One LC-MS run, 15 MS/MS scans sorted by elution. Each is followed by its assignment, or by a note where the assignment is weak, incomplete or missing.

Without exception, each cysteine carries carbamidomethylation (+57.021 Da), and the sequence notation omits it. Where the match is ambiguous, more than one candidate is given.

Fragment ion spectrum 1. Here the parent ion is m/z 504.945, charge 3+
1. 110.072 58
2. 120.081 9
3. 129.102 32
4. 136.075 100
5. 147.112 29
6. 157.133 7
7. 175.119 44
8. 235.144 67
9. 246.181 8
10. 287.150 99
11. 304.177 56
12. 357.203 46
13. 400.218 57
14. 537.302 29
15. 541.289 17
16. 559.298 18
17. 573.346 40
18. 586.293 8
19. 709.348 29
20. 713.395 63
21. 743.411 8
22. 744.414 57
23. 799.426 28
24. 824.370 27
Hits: {"AIRKEDPEGDLIR at M+1": "moderate"}
Ion assignments:
157.133	a2
175.119	y1
357.203	b6 2+
400.218	y7 2+
573.346	y5
586.293	y10 2+
713.395	b6
799.426	y7

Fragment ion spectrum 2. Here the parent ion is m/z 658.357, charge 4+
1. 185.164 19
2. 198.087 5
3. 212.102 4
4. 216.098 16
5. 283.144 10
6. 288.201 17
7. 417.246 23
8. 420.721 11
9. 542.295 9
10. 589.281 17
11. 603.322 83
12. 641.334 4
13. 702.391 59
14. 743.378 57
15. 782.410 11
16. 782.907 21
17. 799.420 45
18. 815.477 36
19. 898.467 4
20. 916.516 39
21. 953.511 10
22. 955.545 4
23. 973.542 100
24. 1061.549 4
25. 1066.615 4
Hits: {"LFRPDNPLLPNYKYVPIGYHGR at M+1": "high"}
Elemental formula: C125H185N33O30 | Bonds covered: 7 of 21 | Taxon: Pseudomonas putida
Ion assignments:
420.721	b7 2+
589.281	y5
743.378	b6
782.410	y13 2+
782.907	y13 2+ isotope
799.420	y7
953.511	b8
1061.549	y9
1066.615	b9

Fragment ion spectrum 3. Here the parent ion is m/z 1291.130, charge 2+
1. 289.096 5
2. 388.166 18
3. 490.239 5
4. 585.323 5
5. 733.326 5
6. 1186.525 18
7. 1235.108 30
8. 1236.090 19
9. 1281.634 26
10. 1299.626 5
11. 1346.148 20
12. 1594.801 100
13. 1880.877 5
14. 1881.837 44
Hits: {"CQVLGEN[+0.9840]GKPVVLSMGCYGIGVSR": "low"}
Ion assignments:
289.096	b2
388.166	b3
1186.525	y11
1299.626	y12
1594.801	y15

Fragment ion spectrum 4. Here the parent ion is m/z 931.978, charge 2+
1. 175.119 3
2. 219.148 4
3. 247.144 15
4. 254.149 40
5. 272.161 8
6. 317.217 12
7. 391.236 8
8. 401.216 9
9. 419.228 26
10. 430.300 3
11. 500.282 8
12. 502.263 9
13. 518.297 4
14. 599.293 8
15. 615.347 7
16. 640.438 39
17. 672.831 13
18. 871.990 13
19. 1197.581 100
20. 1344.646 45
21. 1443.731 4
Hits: {"ATVFVFPDLNTGNTTHK at M+1": "high"}
Elemental formula: C84H128N22O26 | Bonds covered: 4 of 16 | Taxon: Pseudomonas putida
Ion assignments:
219.148	int(VF-CO)
247.144	int(VF)
254.149	b3-H2O
272.161	b3
391.236	a4
401.216	b4-H2O
419.228	b4
500.282	b5-H2O
518.297	b5
599.293	y11 2+
672.831	y12 2+
1197.581	y11
1344.646	y12
1443.731	y13

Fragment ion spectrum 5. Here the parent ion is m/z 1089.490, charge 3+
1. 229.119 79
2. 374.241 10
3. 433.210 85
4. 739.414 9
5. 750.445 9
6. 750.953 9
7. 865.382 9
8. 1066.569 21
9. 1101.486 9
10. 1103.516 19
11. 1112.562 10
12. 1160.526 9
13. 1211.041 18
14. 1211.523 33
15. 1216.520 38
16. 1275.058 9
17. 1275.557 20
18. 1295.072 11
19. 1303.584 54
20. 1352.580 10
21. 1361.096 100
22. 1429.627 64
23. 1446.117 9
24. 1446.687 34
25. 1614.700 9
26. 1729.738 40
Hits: {"VEFGLN[+0.9840]GGATNTDFIDNAGGVDCSDHEVNIK": "moderate", "VEFGLNGGATN[+0.9840]TDFIDNAGGVDCSDHEVNIK": "very low"}
These differ only in where the modification sits.
Taxon: Pseudomonas putida
Ion assignments for the leading candidate:
229.119	b2
374.241	y3
433.210	b4
739.414	y6
865.382	y16 2+
1101.486	y9
1160.526	y21 2+
1211.041	y22 2+
1216.520	y10
1275.058	y24 2+
1275.557	y24 2+ isotope
1295.072	y25-NH3 2+
1303.584	y25 2+
1352.580	y26-NH3 2+
1361.096	y26 2+
1429.627	y13
1446.117	y28 2+
1614.700	y15
1729.738	y16

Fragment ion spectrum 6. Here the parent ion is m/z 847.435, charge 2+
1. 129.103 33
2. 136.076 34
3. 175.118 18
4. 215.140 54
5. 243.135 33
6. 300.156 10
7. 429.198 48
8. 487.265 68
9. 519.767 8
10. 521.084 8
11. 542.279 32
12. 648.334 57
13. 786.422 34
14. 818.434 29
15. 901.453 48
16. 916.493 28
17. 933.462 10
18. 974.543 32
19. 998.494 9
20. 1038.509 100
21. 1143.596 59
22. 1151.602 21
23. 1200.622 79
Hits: {"ADLEIIHDWIPAGSR at M+1": "very high"}
Elemental formula: C76H117N21O23 | Bonds covered: 8 of 14 | Taxon: Pseudomonas putida
Ion assignments:
175.118	y1
215.140	int(LE-CO)
243.135	int(LE)
300.156	b3
429.198	b4
487.265	y5
519.767	y9 2+
542.279	b5
786.422	y7
901.453	y8
1038.509	y9
1151.602	y10

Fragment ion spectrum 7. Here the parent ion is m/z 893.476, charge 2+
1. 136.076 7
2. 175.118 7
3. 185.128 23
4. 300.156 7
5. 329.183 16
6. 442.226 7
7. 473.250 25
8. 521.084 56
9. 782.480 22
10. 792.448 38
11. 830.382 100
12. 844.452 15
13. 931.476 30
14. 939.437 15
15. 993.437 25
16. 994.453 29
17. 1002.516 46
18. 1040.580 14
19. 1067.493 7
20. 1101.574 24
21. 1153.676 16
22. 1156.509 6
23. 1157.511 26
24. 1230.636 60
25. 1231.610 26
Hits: {"LAEAGIEVASGVLEAEAR at M+1": "high"}
Elemental formula: C76H129N21O28 | Bonds covered: 8 of 17 | Taxon: Pseudomonas putida
Ion assignments:
175.118	y1
185.128	b2
300.156	int(GIE)
442.226	b5
844.452	y8
931.476	y9
1002.516	y10
1101.574	y11
1230.636	y12

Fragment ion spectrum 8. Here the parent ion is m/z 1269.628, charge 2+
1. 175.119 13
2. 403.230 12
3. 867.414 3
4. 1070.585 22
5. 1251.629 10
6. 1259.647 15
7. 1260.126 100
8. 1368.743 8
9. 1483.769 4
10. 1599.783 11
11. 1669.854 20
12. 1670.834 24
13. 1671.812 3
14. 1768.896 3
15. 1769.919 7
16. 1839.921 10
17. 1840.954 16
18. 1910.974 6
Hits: {"QMGATHAAVADDLANPASAILDIDR at M+2": "high"}
Elemental formula: C106H174N32O38S | Bonds covered: 9 of 24 | Taxon: Pseudomonas putida
Ion assignments:
175.119	y1
403.230	y3
867.414	b9
1070.585	y10
1260.126	p-NH3 2+
1368.743	y13
1483.769	y14
1669.854	y16
1768.896	y17
1839.921	y18
1910.974	y19

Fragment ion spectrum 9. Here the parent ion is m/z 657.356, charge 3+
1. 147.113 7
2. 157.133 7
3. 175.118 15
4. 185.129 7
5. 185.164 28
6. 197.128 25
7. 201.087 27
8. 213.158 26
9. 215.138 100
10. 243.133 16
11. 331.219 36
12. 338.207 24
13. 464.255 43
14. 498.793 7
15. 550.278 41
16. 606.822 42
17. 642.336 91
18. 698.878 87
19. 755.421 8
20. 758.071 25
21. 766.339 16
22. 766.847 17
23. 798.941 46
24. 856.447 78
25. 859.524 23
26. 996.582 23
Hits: {"GSIDSLLALGDAIPAEDRR at M+1": "high", "GSIDSLLALGEAIPADDRR at M+1": "very low"}
Different peptides fit this precursor.
Elemental formula: C83H141N25O30 | Bonds covered: 9 of 18 | Taxon: Pseudomonas putida
Ion assignments for the leading candidate:
157.133	int(LA-CO)
175.118	y1
185.129	int(LA)
201.087	int(AE)
331.219	y2
464.255	y8 2+
550.278	y10 2+
606.822	y11 2+
642.336	y12 2+
698.878	y13 2+
755.421	y14 2+
798.941	y15 2+

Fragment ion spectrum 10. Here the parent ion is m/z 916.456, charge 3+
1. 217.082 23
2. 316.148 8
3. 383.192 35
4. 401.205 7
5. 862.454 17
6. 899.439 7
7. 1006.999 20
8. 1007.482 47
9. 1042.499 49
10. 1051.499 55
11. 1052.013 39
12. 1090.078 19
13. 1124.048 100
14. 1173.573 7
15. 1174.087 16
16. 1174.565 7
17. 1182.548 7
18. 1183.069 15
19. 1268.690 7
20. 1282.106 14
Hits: {"ALSEVYASSDGGDKFVRDFVAAWQK at M+1": "low"}
Ion assignments:
217.082	int(SE)
316.148	int(SEV)
383.192	b4-H2O
401.205	b4
862.454	y15 2+
1006.999	y18 2+
1124.048	y20 2+
1173.573	y21 2+

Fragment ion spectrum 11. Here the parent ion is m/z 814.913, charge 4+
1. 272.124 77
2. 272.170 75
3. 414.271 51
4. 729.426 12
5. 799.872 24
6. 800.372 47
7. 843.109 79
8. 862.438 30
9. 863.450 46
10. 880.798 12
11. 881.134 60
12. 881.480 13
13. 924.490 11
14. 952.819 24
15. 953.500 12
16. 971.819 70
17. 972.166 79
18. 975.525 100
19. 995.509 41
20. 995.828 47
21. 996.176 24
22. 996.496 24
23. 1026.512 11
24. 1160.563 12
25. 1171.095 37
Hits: {"AAEAGSEISVCVVEKGSEVGAHILSGAVFEPR at M+1": "high"}
Elemental formula: C140H227N39O48S | Bonds covered: 10 of 31 | Taxon: Pseudomonas putida
Ion assignments:
272.124	b3
272.170	y2
843.109	y24 3+
862.438	y8
863.450	y17 2+
880.798	y25 3+
881.134	y25 3+ isotope
952.819	y27 3+
971.819	y28 3+
975.525	y9
995.509	b30 3+
1171.095	y22 2+

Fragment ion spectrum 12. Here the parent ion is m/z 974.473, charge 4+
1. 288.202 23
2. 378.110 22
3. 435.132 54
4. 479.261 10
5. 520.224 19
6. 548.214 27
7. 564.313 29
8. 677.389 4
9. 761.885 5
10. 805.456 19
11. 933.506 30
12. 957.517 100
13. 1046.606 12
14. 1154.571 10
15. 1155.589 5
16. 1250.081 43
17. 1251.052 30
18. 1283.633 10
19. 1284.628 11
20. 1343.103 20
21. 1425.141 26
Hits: {"AAGELLEQHNTEADTSRPTFNSEWYLQQIFEIR at M+1": "high"}
Elemental formula: C172H257N47O57 | Bonds covered: 8 of 32 | Taxon: Pseudomonas putida
Ion assignments:
288.202	y2
564.313	y4
677.389	y5
805.456	y6
933.506	y7
1046.606	y8
1250.081	b23 2+
1343.103	b24 2+

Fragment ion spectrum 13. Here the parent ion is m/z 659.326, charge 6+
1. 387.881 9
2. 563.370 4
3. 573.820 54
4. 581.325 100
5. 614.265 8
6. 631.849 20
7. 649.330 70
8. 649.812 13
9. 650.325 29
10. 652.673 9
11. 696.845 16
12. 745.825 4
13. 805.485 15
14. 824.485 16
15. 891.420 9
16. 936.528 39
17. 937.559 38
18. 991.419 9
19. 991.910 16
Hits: {"DHFQSLQQHWDANEMDKISEFVTPQMLEFLKR at M+3": "low"}
Ion assignments:
387.881	y9 3+
563.370	y4
581.325	y9 2+
631.849	y10 2+
805.485	y6
936.528	y7
991.910	b16 2+

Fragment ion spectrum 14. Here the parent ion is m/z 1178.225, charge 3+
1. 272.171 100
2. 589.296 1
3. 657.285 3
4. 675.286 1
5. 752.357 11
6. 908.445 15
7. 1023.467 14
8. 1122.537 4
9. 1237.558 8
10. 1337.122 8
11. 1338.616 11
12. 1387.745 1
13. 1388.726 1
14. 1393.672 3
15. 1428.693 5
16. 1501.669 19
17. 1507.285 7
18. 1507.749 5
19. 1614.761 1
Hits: {"GGSDTTGVALAAALKADECQIYTDVDGVYTTDPR at M+2": "high"}
Elemental formula: C149H236N40O57S | Bonds covered: 11 of 33 | Taxon: Pseudomonas putida
Ion assignments:
272.171	y2
589.296	y5
657.285	b8-H2O
675.286	b8
752.357	y6
908.445	y8
1023.467	y9
1122.537	y10
1237.558	y11
1338.616	y12
1428.693	y26 2+
1501.669	y13
1614.761	y14

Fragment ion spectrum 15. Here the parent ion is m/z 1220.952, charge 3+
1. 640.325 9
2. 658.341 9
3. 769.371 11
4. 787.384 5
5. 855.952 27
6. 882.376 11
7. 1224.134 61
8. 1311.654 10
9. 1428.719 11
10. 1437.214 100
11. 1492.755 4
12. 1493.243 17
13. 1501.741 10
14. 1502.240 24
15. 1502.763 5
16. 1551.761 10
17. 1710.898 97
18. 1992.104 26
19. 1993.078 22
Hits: {"TTSPTAVEPAEEPQETPALPWAELTAEHFQLLR at M+1": "low"}
Ion assignments:
640.325	b7-H2O
658.341	b7
769.371	b8-H2O
787.384	b8
855.952	y14 2+
1224.134	y21 2+
1428.719	y25-NH3 2+
1437.214	y25 2+
1492.755	y26-H2O 2+
1493.243	y26-NH3 2+
1501.741	y26 2+
1502.240	y26 2+ isotope
1710.898	y14
1992.104	y17

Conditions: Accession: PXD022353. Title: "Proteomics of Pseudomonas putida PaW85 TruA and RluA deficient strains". This one is from Pseudomonas putida KT2440. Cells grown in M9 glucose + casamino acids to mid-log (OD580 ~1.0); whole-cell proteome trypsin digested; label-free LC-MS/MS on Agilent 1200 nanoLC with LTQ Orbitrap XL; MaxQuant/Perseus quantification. The protease here was trypsin. The peptides were measured on LTQ Orbitrap XL.